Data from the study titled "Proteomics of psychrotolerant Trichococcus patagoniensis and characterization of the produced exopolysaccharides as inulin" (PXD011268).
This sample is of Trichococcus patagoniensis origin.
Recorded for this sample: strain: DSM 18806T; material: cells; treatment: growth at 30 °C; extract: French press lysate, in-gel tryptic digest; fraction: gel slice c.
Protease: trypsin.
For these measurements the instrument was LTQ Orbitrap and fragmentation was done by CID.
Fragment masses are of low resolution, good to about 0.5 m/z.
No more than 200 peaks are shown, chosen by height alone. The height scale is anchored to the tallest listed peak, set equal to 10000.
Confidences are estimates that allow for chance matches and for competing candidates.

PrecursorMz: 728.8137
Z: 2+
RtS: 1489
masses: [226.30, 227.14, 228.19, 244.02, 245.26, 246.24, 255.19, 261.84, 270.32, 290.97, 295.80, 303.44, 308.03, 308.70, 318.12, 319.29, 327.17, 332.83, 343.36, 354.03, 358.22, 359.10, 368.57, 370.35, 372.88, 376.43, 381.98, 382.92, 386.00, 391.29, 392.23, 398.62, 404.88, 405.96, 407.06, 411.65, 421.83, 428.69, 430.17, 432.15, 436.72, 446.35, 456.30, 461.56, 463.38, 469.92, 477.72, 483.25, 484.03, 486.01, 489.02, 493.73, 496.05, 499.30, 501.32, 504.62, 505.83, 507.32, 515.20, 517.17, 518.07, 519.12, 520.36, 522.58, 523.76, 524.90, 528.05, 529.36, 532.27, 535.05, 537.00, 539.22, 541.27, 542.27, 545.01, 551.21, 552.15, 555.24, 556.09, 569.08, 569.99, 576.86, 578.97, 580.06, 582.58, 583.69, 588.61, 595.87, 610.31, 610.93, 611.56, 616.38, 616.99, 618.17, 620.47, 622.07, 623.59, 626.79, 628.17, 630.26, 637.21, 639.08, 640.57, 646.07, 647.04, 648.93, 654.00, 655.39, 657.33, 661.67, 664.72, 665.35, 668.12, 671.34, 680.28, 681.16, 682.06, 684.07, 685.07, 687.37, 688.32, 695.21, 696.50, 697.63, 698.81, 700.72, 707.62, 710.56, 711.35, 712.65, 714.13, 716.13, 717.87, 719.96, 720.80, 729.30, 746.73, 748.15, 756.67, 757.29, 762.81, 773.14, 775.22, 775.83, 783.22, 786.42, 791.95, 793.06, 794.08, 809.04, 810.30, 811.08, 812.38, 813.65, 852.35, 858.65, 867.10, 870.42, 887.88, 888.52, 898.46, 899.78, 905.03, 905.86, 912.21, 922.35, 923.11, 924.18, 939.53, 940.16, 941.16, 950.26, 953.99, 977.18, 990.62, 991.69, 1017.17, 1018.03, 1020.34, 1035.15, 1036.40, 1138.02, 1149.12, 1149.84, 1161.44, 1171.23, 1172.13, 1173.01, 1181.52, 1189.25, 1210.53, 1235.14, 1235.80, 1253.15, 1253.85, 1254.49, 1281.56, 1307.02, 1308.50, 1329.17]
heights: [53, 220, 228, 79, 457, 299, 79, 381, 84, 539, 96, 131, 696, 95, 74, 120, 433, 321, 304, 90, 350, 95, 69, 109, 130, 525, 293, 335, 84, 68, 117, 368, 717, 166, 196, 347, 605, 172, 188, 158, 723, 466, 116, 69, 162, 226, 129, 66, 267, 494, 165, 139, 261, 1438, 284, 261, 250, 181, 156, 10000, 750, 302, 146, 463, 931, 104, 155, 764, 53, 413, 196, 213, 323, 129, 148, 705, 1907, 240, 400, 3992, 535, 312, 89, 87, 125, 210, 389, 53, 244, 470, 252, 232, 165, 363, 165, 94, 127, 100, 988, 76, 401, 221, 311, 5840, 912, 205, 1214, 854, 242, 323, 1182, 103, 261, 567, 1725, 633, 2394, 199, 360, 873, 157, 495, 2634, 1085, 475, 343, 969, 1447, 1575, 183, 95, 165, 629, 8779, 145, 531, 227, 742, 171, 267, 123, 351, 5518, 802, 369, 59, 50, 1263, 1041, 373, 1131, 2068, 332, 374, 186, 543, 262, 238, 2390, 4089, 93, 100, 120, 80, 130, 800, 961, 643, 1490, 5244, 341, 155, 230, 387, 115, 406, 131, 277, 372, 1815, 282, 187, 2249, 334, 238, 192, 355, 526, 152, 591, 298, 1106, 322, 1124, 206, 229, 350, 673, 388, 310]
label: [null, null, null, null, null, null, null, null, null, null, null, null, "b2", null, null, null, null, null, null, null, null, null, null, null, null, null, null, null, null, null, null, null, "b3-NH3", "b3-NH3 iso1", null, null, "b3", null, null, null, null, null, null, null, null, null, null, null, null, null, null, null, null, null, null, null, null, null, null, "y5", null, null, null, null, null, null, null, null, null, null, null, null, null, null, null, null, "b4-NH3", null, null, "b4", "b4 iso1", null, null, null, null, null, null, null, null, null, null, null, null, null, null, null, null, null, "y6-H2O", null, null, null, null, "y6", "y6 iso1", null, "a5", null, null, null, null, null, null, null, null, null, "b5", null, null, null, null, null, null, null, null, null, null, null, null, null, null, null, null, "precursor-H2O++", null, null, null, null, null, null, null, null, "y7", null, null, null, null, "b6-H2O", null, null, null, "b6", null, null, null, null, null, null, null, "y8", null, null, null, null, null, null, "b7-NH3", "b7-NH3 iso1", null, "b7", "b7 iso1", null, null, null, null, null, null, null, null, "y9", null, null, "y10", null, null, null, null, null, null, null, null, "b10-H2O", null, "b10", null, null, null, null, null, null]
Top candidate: C[Carbamidomethyl]M[Oxidation]NFLEEPTDGK [99%]
Modifications: carbamidomethylation on C1 and oxidation on M2
Molecular formula: C60H93N15O23S2
Backbone bonds with an ion: 7 of 11
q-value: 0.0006
Taxon: Trichococcus patagoniensis
Observed mass: 1455.613 Da
Residues the ladder does not order: C1-M2, P8-D10, G11-K12